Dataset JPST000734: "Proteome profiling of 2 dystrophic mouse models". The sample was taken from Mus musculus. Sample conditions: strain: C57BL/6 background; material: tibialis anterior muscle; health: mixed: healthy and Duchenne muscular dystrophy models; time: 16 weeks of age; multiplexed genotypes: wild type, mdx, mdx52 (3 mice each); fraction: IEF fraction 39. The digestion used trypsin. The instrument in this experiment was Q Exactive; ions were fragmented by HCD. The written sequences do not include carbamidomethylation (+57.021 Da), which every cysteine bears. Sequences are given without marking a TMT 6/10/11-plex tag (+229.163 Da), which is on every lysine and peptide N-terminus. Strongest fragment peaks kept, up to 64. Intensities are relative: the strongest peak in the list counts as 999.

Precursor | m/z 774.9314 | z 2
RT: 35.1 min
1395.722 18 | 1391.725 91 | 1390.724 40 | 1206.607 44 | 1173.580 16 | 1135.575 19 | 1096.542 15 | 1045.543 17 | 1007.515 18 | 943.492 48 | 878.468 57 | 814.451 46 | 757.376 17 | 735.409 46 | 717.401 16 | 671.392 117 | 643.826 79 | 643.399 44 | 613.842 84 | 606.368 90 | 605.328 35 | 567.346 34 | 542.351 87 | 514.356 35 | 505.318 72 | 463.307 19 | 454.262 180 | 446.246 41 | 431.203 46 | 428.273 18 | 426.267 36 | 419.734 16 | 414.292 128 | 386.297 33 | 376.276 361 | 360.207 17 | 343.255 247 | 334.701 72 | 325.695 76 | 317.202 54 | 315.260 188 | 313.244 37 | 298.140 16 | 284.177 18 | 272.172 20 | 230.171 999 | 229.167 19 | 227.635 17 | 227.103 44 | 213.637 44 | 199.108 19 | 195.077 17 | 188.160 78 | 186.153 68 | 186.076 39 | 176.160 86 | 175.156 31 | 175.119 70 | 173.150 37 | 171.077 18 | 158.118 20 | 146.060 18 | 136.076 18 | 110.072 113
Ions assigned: 230.171 -> cleaved tag, 315.260 -> a1, 343.255 -> b1, 376.276 -> y1, 386.297 -> a2, 414.292 -> b2, 505.318 -> y2, 514.356 -> a3, 542.351 -> b3, 606.368 -> y3, 643.399 -> a4, 671.392 -> b4, 717.401 -> y4-18, 735.409 -> y4, 814.451 -> b5, 878.468 -> y5, 943.492 -> b6, 1007.515 -> y6, 1135.575 -> y7, 1173.580 -> b8, 1206.607 -> y8
Possible sequences:
- LAQEE(+14.02)ETEK 90%
Modifications: methylation on E5; Molecular formula: C61[13C]8H115N13[15N]2O24; Calculated mass: 1547.8448 Da; Precursor error: +2.2 ppm; Matched intensity: 59%; Cleavages seen: 8 of 8; Precursor neutral mass: 1547.848 Da; Order not fixed by the main ion series: none